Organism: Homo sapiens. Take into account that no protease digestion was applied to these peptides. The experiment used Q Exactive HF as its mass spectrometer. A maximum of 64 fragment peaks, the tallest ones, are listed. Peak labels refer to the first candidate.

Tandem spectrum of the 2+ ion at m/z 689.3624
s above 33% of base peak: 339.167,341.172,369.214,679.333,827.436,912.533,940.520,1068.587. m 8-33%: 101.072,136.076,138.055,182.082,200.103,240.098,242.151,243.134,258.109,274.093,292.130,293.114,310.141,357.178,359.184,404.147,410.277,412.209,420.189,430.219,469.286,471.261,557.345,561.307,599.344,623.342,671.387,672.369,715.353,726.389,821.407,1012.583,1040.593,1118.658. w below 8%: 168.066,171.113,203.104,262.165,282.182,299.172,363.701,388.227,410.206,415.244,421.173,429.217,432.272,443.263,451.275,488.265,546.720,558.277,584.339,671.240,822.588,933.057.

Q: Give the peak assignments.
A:
m/z 182.082: y1 +Y
m/z 310.141: y2 +Q
m/z 242.151: b2 +LQ
m/z 726.389: b6
m/z 363.701: b6^2
m/z 827.436: b7 +T
m/z 940.520: b8 +L
m/z 1068.587: b9 +Q
m/z 292.130: y2-H2O
m/z 293.114: y2-NH3
m/z 420.189: y3-H2O
m/z 421.173: y3-NH3
m/z 912.533: a8
m/z 1040.593: a9
m/z 471.261: QTLQ internal
m/z 101.072: immonium Q
m/z 136.076: immonium Y

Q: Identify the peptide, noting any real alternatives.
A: LQREAQTLQQY, probability 0.99